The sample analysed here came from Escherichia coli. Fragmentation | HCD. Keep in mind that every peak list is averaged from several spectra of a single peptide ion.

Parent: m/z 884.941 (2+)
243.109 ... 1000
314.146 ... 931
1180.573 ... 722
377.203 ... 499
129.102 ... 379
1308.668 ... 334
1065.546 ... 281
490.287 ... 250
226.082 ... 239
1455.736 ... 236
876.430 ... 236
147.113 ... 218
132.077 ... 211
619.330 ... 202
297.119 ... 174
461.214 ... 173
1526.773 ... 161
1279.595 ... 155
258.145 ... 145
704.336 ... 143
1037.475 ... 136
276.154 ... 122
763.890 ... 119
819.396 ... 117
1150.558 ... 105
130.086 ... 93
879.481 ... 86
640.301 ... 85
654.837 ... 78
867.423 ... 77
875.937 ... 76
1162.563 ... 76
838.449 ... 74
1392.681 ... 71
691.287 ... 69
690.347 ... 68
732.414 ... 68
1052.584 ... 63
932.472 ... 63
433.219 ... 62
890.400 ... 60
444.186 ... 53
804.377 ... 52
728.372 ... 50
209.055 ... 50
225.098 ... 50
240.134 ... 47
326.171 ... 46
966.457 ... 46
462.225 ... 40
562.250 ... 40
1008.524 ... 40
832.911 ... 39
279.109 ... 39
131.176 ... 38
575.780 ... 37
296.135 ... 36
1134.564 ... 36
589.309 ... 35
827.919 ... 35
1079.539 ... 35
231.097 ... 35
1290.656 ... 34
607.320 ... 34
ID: NQAFKN(deam)GEFIEITEK (firm)
Modifications: deamidation on N6 | Chemical formula: C79H121N19O27 | Protein match: Alkyl hydroperoxide reductase C (ahpC, P0AE08) | Order not shown by the fragments: none
Fragment annotation: y1-18 at 129.102; y1-17 at 130.086; y1 at 147.113; b2-18 at 225.098; b2-17 at 226.082; int(TE) at 231.097; b2 at 243.109; y2-18 at 258.145; y2 at 276.154; b3-18 at 296.135; b3-17 at 297.119; b3 at 314.146; y3 at 377.203; a4 at 433.219; b4-17 at 444.186; b4 at 461.214; b4 13C at 462.225; y4 at 490.287; b10^2 at 575.780; b5 at 589.309; y5 at 619.330; b11^2 at 640.301; y11^2 at 654.837; b6 at 704.336; y12^2 at 728.372; y6 at 732.414; y13^2 at 763.890; y14^2 at 827.919; precursor-18^2 at 875.937; precursor-17^2 at 876.430; y7 at 879.481; b8 at 890.400; y8 at 1008.524; b9 at 1037.475; y9 at 1065.546; b10 at 1150.558; y10-18 at 1162.563; y10 at 1180.573; b11 at 1279.595; y11-18 at 1290.656; y11 at 1308.668; b12 at 1392.681; y12 at 1455.736; y13 at 1526.773